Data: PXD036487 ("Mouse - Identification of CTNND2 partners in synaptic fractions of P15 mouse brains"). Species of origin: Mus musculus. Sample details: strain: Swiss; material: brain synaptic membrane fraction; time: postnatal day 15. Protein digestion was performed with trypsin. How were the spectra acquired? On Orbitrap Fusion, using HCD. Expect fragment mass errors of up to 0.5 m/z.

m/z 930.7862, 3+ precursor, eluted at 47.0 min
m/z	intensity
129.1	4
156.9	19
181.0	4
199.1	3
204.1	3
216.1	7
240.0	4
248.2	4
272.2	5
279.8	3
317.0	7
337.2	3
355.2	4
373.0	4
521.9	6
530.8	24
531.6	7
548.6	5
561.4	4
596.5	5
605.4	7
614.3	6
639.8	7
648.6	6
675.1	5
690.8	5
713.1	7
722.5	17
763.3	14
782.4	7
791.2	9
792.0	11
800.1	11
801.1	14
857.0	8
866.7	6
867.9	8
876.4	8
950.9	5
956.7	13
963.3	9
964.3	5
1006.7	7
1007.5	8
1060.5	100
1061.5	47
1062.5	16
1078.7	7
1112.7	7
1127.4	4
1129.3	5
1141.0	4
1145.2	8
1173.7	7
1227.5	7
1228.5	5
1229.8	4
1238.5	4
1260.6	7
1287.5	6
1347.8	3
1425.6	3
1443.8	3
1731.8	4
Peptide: SQTPNRQGTGSLSESSIPSISDTSTPR (0.99)
Mods: none
Elemental formula: C112H188N36O47
Share of listed intensity explained: 55%
Neutral mass: 2789.337 Da
Order not fixed by the main ion series: S1-Q2, P4-L12, S13-E14, S21-T25, P26-R27
Annotation: 156.9 y1-H2O, 199.1 b2-NH3, 216.1 b2, 272.2 y2, 317.0 b3, 355.2 y3-H2O, 530.8 y10²⁺, 614.3 b12²⁺, 722.5 b14²⁺, 763.3 y7, 782.4 y15²⁺, 857.0 b17-H2O²⁺, 876.4 y8, 963.3 y9, 964.3 y9 13C, 1060.5 y10, 1061.5 y10 13C, 1173.7 y11, 1227.5 b12, 1260.6 y12, 1347.8 y13, 1425.6 b14-H2O